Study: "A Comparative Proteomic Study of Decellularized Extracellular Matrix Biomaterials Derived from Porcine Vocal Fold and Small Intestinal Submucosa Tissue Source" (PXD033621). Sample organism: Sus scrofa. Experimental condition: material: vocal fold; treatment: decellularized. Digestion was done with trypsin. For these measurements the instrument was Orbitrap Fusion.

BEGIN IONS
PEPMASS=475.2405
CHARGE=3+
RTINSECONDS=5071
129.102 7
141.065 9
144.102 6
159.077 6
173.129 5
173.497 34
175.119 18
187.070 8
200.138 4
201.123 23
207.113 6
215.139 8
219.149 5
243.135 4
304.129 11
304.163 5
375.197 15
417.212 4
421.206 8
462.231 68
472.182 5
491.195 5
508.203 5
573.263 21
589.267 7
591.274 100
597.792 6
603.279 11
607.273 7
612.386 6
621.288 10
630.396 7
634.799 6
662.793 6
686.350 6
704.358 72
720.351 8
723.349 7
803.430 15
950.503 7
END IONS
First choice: ADISSFVIESAER - secure, 99%
Elemental formula: C61H98N16O23; Matched intensity: 73%; Bonds covered: 9 of 12; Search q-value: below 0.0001; Precursor neutral mass: 1422.700 Da; Residues the ladder does not order: A1-D2, I3-S5
Annotated peaks: 175.119 = y1; 304.163 = y2; 375.197 = y3; 462.231 = y4; 591.274 = y5; 704.358 = y6; 803.430 = y7; 950.503 = y8; 187.070 = b2; 621.288 = b6; 720.351 = b7; 573.263 = y5-H2O; 686.350 = y6-H2O; 603.279 = b6-H2O; 159.077 = a2; 173.129 = internal-IS-CO; 201.123 = internal-IS; 215.139 = internal-IE-CO; 243.135 = internal-IE; 421.206 = internal-SSFV